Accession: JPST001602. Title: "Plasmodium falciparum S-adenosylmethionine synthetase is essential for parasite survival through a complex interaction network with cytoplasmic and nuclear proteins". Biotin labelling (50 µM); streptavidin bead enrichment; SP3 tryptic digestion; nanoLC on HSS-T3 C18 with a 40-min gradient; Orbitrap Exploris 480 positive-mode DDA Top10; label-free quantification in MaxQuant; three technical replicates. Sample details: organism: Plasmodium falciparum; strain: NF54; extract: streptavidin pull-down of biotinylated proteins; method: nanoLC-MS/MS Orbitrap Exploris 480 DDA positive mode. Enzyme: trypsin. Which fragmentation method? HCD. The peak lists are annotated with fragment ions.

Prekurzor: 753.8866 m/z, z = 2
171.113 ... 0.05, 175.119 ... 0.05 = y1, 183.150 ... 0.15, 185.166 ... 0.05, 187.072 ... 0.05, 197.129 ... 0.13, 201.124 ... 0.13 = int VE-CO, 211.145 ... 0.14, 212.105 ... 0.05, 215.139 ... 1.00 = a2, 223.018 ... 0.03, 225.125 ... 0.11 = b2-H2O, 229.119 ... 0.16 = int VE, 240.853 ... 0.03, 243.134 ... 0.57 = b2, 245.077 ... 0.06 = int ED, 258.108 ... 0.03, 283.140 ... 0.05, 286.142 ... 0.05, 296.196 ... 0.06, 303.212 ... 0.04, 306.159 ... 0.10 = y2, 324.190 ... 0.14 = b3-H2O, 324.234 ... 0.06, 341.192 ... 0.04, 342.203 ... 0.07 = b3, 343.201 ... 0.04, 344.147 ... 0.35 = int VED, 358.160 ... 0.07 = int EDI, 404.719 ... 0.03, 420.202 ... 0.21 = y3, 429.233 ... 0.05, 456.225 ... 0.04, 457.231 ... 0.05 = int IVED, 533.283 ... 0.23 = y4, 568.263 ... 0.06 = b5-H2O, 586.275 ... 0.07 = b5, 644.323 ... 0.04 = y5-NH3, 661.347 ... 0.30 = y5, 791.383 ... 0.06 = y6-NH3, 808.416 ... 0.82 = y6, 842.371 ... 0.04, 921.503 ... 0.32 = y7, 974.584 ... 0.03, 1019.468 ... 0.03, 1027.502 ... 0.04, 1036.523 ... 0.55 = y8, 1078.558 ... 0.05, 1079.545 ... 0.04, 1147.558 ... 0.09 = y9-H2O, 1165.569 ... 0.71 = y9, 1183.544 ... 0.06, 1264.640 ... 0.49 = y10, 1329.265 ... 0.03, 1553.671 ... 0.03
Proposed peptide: EIVEDIFQLNMR (99%)
Molecular formula: C66H107N17O21S; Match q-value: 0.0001